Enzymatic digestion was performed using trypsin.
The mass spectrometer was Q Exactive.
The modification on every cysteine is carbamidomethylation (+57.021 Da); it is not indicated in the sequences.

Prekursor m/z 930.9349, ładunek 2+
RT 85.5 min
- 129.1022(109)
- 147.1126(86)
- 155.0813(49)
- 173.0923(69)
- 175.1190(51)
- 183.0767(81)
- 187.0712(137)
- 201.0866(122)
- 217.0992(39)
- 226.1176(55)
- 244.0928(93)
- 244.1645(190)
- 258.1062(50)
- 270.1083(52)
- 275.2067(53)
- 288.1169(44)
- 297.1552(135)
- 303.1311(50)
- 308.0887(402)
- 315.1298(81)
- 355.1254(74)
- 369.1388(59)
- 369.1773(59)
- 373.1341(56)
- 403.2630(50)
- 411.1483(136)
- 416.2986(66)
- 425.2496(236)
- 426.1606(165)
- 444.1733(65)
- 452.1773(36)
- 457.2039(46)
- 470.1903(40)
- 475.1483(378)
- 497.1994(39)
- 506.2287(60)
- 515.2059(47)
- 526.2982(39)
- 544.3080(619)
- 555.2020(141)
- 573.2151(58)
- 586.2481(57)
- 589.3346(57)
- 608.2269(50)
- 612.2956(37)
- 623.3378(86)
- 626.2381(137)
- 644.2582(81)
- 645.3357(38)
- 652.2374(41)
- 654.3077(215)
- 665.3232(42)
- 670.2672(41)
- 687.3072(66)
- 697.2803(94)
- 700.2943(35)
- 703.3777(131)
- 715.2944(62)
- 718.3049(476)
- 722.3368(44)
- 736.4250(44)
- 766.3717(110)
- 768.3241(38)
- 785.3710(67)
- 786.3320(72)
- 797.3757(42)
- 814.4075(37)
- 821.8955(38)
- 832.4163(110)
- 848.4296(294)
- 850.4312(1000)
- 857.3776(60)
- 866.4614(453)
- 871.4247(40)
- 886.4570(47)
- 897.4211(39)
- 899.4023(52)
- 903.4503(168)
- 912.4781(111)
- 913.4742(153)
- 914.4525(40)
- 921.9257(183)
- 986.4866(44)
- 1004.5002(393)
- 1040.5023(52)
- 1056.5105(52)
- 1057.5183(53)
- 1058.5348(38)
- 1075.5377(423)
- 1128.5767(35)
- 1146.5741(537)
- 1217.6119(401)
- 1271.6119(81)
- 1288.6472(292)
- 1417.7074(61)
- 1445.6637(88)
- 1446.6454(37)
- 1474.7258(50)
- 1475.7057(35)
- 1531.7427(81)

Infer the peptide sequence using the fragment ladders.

At charge 2+, a precursor m/z of 930.9349 gives a neutral mass of 1859.855 Da.

We read the y series from the C-terminus, starting from water plus a proton (19.018):
y1 147.1126: +128.0948 = K
y2 275.2067: +128.0941 = K
y3 403.2630: +128.0563 = Q
y? 589.3346: +186.0716 = possibly W, or A + D, or E + G (order not shown)
y? 703.3777: +114.0431 = N
y? 832.4163: +129.0386 = E
y? 903.4503: +71.0340 = A
y? 1004.5002: +101.0499 = T
y? 1075.5377: +71.0375 = A
y? 1146.5741: +71.0364 = A
y? 1217.6119: +71.0378 = A
y? 1288.6472: +71.0353 = A
y? 1417.7074: +129.0602 = E
y? 1474.7258: +57.0184 = G
y? 1531.7427: +57.0169 = G
From the final y ion to the whole peptide (MH+): 329.12 = an unresolved gap

b-ion ladder, read starting at the N-terminus, from a single proton (1.007):
b2 201.0866: +200.0793 = possibly A + E (order not shown)
b? 444.1733: +243.0867 = possibly D + Q, or E + N, or G + W (order not shown)
b? 573.2151: +129.0418 = E
b? 644.2582: +71.0431 = A
b? 715.2944: +71.0362 = A
b? 786.3320: +71.0376 = A
b? 857.3776: +71.0456 = A

Joining the ladders at b 201.0866 and y 1531.7427: 129.04 = E

Together the steps give <gap 200.0793>EGGEAAAATAEN<gap 186.0716>QKK, with each open stretch written as its mass.

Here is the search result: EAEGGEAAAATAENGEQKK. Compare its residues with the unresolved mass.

EA weighs 200.080, for the gap of 200.0793.
GE weighs 186.064, for the gap of 186.0716.
Total: 1859.850 Da calculated, 1859.855 Da from the precursor.

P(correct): 99%
What each peak is: 147.1126 = y1, 275.2067 = y2, 403.2630 = y3, 589.3346 = y5, 703.3777 = y6, 832.4163 = y7, 903.4503 = y8, 1004.5002 = y9, 1075.5377 = y10, 1146.5741 = y11, 1217.6119 = y12, 1288.6472 = y13, 1417.7074 = y14, 1474.7258 = y15, 1531.7427 = y16, 766.3717 = y16 2+, 201.0866 = b2, 444.1733 = b5, 573.2151 = b6, 644.2582 = b7, 715.2944 = b8, 786.3320 = b9, 857.3776 = b10, 129.1022 = y1-H2O, 814.4075 = y7-H2O, 986.4866 = y9-H2O, 1057.5183 = y10-H2O, 1128.5767 = y11-H2O, 1271.6119 = y13-NH3, 821.8955 = y17-H2O 2+, 183.0767 = b2-H2O, 369.1388 = b4-H2O, 426.1606 = b5-H2O, 555.2020 = b6-H2O, 626.2381 = b7-H2O, 697.2803 = b8-H2O, 768.3241 = b9-H2O, 173.0923 = a2, 921.9257 = p-H2O 2+, 244.0928 = int EGG, 258.1062 = int AEG, 315.1298 = int AEN, 373.1341 = int EGGE